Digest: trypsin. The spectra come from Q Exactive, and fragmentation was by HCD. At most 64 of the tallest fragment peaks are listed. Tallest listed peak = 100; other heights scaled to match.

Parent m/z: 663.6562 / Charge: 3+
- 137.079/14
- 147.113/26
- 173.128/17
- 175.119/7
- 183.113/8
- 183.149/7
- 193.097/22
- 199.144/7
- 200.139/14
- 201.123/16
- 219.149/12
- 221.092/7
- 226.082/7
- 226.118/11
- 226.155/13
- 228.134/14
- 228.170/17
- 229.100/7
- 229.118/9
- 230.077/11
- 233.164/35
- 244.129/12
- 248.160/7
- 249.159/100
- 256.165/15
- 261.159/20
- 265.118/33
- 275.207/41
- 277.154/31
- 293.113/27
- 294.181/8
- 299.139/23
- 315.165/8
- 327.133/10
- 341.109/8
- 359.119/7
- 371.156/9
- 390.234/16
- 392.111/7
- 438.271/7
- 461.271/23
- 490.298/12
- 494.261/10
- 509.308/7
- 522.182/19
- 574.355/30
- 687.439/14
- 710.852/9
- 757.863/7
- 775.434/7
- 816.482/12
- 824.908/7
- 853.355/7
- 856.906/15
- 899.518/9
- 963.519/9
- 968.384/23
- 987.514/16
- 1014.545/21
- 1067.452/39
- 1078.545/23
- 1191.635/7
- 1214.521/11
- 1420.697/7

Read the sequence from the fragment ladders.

The precursor at m/z 663.6562 with charge 3+ has a neutral mass of 1987.947 Da.

Series: y; read from: C-terminus; start: water plus a proton (19.018):
y1 147.113: +128.095 = K
y2 275.207: +128.094 = K
y3 390.234: +115.027 = D
y4 461.271: +71.037 = A
y5 574.355: +113.084 = L/I
y6 687.439: +113.084 = L/I
y7 816.482: +129.043 = E
y8 963.519: +147.037 = M(+15.99)
y9 1078.545: +115.026 = D
y10 1191.635: +113.090 = L/I
y12 1420.697: +229.062 = a gap that may be D + N (this step gives no order)
Gap from the last y ion to MH+: 568.26 = unidentified residues

Sequence with mass gaps: (568.26 Da)(229.062 Da)LDM(+15.99)ELLADKK. Mass does not tell L from I, so L stands for either.

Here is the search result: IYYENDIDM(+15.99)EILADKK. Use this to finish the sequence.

IYYE accounts for the 568.26 gap (calc. 568.253).
ND accounts for the 229.062 gap (calc. 229.070).
The peptide's calculated mass is 1987.945 Da.

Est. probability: 0.99
Fragment ions: 147.113 is y1, 249.159 is a2, 275.207 is y2, 277.154 is b2, 315.165 is internal ADK, 341.109 is internal END-18, 359.119 is internal END, 390.234 is y3, 392.111 is internal DM(+15.99)E, 461.271 is y4, 522.182 is internal YEND, 574.355 is y5, 687.439 is y6, 710.852 is y12^2+, 816.482 is y7, 824.908 is y14-64^2+, 856.906 is y14^2+, 899.518 is y8-64, 963.519 is y8, 1014.545 is y9-64, 1078.545 is y9, 1191.635 is y10, 1420.697 is y12